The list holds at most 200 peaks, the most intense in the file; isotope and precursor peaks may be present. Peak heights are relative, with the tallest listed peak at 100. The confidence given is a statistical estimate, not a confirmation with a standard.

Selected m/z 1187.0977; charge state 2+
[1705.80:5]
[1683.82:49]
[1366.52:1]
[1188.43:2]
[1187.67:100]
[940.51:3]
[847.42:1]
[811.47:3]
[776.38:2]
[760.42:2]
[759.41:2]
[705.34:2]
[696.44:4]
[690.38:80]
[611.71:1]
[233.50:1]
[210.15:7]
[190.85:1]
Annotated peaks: no ion series assigned
Peptide call: no reliable match
Precursor neutral mass: 2372.181 Da

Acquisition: This sample is of Nitrososphaera viennensis EN76 origin. The study characterises the membrane protein complexes of the ammonia-oxidizing archaeon Nitrososphaera viennensis to determine the subunit composition of the ammonia monooxygenase (AMO) complex. Membrane proteins from bioreactor-grown cells were separated by blue native PAGE, and gel bands were analysed by proteomics. The main AMO band was further resolved by SDS-Tricine-PAGE, and an AmoC band was digested with trypsin, chymotrypsin or GluC to distinguish AmoC homologs. The sample: strain: EN76; material: membrane fraction; medium: freshwater medium with ammonium chloride and pyruvate; setting: continuous bioreactor culture; extract: n-dodecyl-beta-D-maltoside solubilised membrane proteins, gel bands. Digested with trypsin. For these measurements the instrument was Q Exactive HF. Peaks come from MaxQuant's processed lists, in which most multiply charged fragments are given as 1+.